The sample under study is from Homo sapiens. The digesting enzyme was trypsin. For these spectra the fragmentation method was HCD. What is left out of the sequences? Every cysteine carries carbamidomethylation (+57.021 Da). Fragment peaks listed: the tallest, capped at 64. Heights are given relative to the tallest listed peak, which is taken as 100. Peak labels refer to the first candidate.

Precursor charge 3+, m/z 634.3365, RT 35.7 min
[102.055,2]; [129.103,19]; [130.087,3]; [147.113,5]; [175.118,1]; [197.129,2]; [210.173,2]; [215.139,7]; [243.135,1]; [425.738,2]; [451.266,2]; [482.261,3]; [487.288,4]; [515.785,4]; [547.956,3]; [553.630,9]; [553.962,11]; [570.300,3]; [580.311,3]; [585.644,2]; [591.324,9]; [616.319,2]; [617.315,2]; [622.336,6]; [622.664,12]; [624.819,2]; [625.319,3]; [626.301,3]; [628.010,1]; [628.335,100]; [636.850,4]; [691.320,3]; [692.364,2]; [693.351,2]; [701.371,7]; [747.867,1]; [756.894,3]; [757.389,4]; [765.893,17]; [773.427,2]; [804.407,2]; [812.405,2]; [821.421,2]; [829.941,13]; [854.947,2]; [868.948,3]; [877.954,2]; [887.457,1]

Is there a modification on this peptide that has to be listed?
No reportable modification.

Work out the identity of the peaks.
147.113 is y1 +K, 773.427 is y6, 451.266 is y7 2+ +K, 515.785 is y8 2+ +E, 580.311 is y9 2+ +E, 636.850 is y10 2+ +I, 701.371 is y11 2+ +E, 765.893 is y12 2+ +E, 829.941 is y13 2+ +K, 553.630 is y13 3+, 591.324 is y14 3+ +L, 243.135 is b2 +EL, 877.954 is b14 2+, 129.103 is y1-H2O, 130.087 is y1-NH3, 692.364 is y11-H2O 2+, 756.894 is y12-H2O 2+, 482.261 is b4-H2O, 812.405 is b13-H2O 2+, 868.948 is b14-H2O 2+, 102.055 is a1, 215.139 is a2, 628.335 is precursor-H2O 3+, 553.962 is y13 3+ iso1, 757.389 is y12-H2O 2+ iso1

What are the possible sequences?
ELKEEIEEKNRENLK, almost certain, 99%